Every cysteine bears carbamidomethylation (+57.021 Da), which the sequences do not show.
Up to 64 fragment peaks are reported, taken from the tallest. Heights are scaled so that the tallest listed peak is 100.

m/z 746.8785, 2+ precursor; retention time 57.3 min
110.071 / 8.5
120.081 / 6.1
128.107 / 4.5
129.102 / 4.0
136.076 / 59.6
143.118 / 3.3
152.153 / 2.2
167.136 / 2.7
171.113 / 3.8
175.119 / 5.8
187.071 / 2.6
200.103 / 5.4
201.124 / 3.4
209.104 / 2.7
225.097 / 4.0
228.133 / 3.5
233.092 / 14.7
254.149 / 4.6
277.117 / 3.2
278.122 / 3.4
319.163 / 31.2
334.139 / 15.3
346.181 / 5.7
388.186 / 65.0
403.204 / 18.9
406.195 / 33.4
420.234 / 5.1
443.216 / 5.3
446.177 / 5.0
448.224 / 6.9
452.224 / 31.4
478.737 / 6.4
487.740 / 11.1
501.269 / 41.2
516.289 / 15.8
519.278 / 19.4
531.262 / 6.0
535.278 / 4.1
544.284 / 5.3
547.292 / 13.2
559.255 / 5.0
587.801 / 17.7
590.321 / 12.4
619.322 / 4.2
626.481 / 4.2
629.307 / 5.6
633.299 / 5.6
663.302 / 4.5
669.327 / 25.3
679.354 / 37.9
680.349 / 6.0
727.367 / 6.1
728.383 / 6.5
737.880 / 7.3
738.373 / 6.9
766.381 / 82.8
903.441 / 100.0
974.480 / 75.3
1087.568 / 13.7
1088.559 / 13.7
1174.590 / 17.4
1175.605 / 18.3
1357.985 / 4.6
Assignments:
110.07: imm H
128.11: a1
136.08: imm Y
143.12: LG-CO internal
171.11: LG internal
175.12: y1
201.12: SL internal
209.10: AH internal
225.10: HS internal
228.13: LGG internal
319.16: b2
346.18: y4
388.19: b3-H2O
403.20: y5
406.20: b3
443.22: y9-H2O^2
452.22: y9^2
478.74: y10-H2O^2
487.74: y10^2
501.27: b4-H2O
516.29: y6
519.28: b4
535.28: y11-H2O^2
544.28: y11^2
587.80: y12^2
590.32: b5
669.33: y13^2
679.35: y7
727.37: b6
737.88: p-H2O^2
738.37: p-NH3^2
766.38: y8
903.44: y9
974.48: y10
1087.57: y11
1174.59: y12
Candidate: [Acetyl]-LYSLAHSYLGGGGR, 0.99
Chemical formula: C67H101N19O20; Precursor error: -3.1 ppm; Share of listed intensity explained: 82%; Bond coverage: 11 of 13; Measured neutral mass: 1491.742 Da; Order not fixed by the main ion series: none

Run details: The biological source of the sample is Homo sapiens. Fragmented by HCD.